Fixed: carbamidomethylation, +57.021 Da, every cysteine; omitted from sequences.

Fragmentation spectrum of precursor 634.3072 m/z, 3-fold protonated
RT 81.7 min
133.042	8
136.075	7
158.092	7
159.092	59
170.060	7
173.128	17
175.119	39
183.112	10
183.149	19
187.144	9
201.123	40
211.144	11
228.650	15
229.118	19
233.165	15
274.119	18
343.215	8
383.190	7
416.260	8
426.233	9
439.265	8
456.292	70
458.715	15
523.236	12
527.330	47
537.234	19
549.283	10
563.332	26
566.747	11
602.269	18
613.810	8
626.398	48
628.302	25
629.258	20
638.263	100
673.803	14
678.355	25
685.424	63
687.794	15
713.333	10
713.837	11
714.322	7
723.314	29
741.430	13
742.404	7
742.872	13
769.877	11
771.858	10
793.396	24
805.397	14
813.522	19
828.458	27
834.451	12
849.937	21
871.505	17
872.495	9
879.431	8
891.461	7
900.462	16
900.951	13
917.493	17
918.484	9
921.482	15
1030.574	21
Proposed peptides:
#1 GSFALSFPVESDVAPIAR, carrying a calcium ion in place of two protons (+37.947 Da) at an undetermined site (90%)
Taxon: Homo sapiens
Fragment matches: 456.29 = y4; 626.40 = y6; 527.33 = y5; 175.12 = y1; 828.46 = y8; 628.30 = prec-H2O(3+); 274.12 = b3-H2O; 228.65 = y4(2+); 805.40 = y15(2+); 741.43 = y7; 713.84 = y13(2+) 13C; 769.88 = y14(2+); 713.33 = y13(2+); 439.27 = y4-NH3; 383.19 = int. DVAP; 158.09 = y1-NH3

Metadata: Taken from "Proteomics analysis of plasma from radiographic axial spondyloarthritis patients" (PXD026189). The sample analysed here came from Homo sapiens. The sample: material: depleted plasma; treatment: adalimumab; clinical group: axial spondyloarthritis, responder. Enzyme used for proteolysis: trypsin. The measurements were made on Q Exactive HF.